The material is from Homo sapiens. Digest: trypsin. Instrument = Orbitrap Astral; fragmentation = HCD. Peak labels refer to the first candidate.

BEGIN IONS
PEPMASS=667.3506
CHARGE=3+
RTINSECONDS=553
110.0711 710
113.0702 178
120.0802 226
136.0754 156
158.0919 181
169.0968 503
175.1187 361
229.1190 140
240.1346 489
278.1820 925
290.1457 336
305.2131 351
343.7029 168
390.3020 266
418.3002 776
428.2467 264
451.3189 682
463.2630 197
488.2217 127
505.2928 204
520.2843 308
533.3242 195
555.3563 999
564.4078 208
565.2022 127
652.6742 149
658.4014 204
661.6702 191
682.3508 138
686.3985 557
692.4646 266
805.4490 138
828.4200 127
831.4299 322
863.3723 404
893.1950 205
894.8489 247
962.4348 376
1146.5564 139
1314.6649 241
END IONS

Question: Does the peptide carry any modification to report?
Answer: Yes (a TMTpro tag on the N-terminus and carbamidomethylation on C12).

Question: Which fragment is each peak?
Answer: 175.1187 y1, 290.1457 y2, 565.2022 y4, 863.3723 y7, 962.4348 y8, 1146.5564 y10, 418.3002 b1, 555.3563 b2, 278.1820 b2²⁺, 686.3985 b3, 343.7029 b3²⁺, 463.2630 b6²⁺, 158.0919 y1-NH3, 390.3020 a1, 658.4014 a3, 661.6702 precursor-NH3³⁺, 169.0968 int. PA, 240.1346 int. PAA, 110.0711 H immonium, 305.2131 intact tag

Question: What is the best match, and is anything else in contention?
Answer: {"(tmtpro)-IHMPAALVANLC(cam)DDR": 0.99}

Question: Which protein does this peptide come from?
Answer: Choline dehydrogenase, mitochondrial (CHDH, Q8NE62), residues 88 to 102.

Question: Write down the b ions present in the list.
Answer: b1, b2, b3 and b6.

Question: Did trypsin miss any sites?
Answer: It has none.